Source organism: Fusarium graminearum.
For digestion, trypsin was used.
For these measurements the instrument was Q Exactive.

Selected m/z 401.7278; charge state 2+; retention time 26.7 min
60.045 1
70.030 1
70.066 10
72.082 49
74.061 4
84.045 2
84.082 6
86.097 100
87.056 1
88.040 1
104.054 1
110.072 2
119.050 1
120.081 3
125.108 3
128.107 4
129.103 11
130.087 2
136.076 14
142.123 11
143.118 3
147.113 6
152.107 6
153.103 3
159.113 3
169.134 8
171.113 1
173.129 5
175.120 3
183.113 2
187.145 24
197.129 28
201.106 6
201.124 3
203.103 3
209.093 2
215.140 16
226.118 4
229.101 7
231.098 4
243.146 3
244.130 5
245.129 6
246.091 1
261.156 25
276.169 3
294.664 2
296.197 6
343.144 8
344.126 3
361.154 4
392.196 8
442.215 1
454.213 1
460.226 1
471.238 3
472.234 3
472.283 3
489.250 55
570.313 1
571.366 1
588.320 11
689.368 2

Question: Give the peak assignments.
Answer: imm(L/I) (86.097), y(4) (489.250), imm(V) (72.082), b(2)-H2O (197.129), y(2) (261.156), a(2) (187.145), b(2) (215.140), y(1)-H2O (129.103), y(5) (588.320), imm(P) (70.066), int(PMN) (343.144), y(3) (392.196), int(PM) (229.101), y(4)++ (245.129), int(PM-CO) (201.106), imm(K-NH3) (84.082), y(1) (147.113), b(3)-H2O (296.197), y(2)-NH3 (244.130), int(TV-CO) (173.129), imm(T) (74.061), y(4)-H2O (471.238), int(TV) (201.124), y(2)-H2O (243.146), y(1)-NH3 (130.087), int(TV-H2O) (183.113), y(6) (689.368), y(5)++ (294.664), imm(M) (104.054), imm(N) (87.056), int(VPMN) (442.215), int(MN) (246.091)

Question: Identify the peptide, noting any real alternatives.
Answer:
  LTVPMNK	high, 99%

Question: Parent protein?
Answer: Uncharacterized protein (FUG_LOCUS323951, A0A2H3G3C3, Gibberella zeae), residues 93 to 99.

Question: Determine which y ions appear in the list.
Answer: y1, y2, y3, y4, y5 and y6.

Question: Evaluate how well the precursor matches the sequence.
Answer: The calculated m/z equals 401.7282; accordingly, the error equals -1.0 ppm.

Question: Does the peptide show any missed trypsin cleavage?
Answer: No missed cleavages.